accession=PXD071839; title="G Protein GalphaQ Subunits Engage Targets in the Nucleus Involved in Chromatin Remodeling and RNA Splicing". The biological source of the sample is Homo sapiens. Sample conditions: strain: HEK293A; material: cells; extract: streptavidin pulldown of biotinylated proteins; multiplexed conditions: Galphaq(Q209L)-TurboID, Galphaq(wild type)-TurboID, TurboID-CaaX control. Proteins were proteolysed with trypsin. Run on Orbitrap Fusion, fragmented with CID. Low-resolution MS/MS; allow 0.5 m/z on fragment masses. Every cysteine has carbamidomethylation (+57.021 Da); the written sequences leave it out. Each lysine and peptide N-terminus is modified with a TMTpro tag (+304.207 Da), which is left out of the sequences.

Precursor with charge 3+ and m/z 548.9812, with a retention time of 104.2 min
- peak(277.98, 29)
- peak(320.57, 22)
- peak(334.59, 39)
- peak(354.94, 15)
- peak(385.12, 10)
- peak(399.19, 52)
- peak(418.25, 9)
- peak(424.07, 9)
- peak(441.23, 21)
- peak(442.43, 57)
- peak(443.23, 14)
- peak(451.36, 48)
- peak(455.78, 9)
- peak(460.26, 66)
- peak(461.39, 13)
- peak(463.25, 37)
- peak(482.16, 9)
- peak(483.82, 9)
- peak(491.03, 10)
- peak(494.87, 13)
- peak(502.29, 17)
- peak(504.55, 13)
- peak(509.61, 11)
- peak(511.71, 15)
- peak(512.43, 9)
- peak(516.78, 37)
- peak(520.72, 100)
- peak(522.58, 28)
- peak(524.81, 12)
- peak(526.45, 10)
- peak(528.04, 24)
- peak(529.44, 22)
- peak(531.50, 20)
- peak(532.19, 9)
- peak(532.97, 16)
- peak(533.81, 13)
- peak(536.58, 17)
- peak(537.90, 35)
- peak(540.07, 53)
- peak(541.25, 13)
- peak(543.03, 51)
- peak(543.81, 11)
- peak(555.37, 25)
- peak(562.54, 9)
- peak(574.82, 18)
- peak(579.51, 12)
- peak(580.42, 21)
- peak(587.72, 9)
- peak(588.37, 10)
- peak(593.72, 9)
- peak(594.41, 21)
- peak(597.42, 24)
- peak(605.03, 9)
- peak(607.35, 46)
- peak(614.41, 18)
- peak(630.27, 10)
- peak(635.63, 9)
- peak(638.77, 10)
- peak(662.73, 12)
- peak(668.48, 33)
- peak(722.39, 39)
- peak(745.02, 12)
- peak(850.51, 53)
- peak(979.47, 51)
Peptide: LHDVDFYK
Match confidence: 75%
Could also be: something else (25%)
Precursor neutral mass: 1643.922 Da
Annotated peaks:
- b1, 418.25
- y1, 451.36
- precursor-H2O+++, 543.03
- b2, 555.37
- y2 or y7++, 614.41